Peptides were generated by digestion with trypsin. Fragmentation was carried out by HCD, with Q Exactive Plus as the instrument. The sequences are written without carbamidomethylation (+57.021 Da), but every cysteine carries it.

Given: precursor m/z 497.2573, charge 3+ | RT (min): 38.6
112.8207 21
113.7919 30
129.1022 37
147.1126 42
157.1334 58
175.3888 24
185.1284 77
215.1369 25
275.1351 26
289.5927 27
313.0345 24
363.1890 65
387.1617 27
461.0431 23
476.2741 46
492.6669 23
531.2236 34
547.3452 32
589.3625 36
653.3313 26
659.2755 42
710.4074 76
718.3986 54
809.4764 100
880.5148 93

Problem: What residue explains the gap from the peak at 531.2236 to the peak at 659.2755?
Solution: Observed 128.0519, residue mass 128.0586, matched to glutamine (Q).

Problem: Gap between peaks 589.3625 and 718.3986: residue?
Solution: Observed 129.0361, residue mass 129.0426, matched to glutamate (E).

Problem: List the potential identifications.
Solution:
  LCQEQLELLSEK: secure, 99%

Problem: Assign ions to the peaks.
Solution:
m/z 363.1890: y3
m/z 718.3986: y6
m/z 476.2741: y4
m/z 147.1126: y1
m/z 659.2755: b5
m/z 129.1022: y1-H2O
m/z 589.3625: y5
m/z 531.2236: b4

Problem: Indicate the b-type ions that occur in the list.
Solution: b4 and b5.

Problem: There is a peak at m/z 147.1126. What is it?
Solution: The peak at m/z 147.1126 comes from y1, that is, the last residue (K), charge 1+.

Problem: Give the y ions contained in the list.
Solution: y1, y3, y4, y5 and y6.

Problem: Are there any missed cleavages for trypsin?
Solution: No missed sites.